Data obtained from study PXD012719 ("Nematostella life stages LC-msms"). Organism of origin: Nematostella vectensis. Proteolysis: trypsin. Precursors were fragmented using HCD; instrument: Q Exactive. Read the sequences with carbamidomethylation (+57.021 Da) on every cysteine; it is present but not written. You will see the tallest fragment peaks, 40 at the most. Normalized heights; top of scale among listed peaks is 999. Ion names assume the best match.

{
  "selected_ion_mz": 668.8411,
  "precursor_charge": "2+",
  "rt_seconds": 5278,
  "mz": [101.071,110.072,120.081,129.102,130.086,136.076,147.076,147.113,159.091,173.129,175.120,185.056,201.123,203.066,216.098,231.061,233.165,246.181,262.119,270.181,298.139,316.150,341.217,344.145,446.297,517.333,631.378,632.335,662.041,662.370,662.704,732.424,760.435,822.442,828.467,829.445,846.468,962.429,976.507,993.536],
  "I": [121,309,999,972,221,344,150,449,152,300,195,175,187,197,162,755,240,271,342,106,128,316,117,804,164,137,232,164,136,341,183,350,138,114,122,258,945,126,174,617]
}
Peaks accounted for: 147.113 -> y1 +K | 246.181 -> y2 +V | 446.297 -> y4 +SI | 517.333 -> y5 +A | 631.378 -> y6 +N | 732.424 -> y7 +T | 846.468 -> y8 +N | 993.536 -> y9 +F | 231.061 -> b2 +DD | 344.145 -> b3 +L | 129.102 -> y1-H2O | 130.086 -> y1-NH3 | 829.445 -> y8-NH3 | 976.507 -> y9-NH3 | 203.066 -> a2 | 316.150 -> a3 | 173.129 -> SI-CO internal | 201.123 -> SI internal | 216.098 -> NT internal | 262.119 -> FN internal | 120.081 -> immonium F
Plausible peptides:
1) DDLFNTNASIVK: 99%
Mods: none; Calculated monoisotopic mass: 1335.6670 Da; Precursor error: +0.5 ppm; Backbone bonds with an ion: 9 of 11; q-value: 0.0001; Neutral mass: 1335.668 Da